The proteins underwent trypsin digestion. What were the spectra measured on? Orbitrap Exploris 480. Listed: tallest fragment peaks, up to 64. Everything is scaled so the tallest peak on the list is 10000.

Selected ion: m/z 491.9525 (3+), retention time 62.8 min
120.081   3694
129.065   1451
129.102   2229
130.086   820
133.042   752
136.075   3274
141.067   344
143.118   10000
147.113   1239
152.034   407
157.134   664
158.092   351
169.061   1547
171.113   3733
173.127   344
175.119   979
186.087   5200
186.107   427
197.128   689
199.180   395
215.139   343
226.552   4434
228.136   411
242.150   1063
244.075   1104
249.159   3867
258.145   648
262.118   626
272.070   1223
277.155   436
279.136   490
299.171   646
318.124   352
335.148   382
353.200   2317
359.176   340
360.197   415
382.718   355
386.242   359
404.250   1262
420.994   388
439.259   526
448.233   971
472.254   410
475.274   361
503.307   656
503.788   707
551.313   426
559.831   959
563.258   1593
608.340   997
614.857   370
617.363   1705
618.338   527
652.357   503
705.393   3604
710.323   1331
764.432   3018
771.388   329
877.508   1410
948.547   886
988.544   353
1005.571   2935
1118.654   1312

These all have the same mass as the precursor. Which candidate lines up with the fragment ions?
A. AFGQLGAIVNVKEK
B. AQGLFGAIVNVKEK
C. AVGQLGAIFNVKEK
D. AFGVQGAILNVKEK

Result: C, AVGQLGAIFNVKEK. Count of matched b and y ions: 3 for A, 3 for B, 13 for C and 3 for D.

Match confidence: 0.99
Labelled peaks: 147.113 -> y1; 404.250 -> y3; 617.363 -> y5; 764.432 -> y6; 382.718 -> y6²⁺; 877.508 -> y7; 439.259 -> y7²⁺; 948.547 -> y8; 1005.571 -> y9; 1118.654 -> y10; 559.831 -> y10²⁺; 171.113 -> b2; 228.136 -> b3; 129.102 -> y1-H2O; 130.086 -> y1-NH3; 258.145 -> y2-H2O; 386.242 -> y3-H2O; 988.544 -> y9-NH3; 551.313 -> y10-NH3²⁺; 614.857 -> y11-H2O²⁺; 143.118 -> a2; 129.065 -> int GA; 158.092 -> int GQ-CO; 186.087 -> int GQ; 242.150 -> int QL; 262.118 -> int FN; 299.171 -> int GQL; 120.081 -> F immonium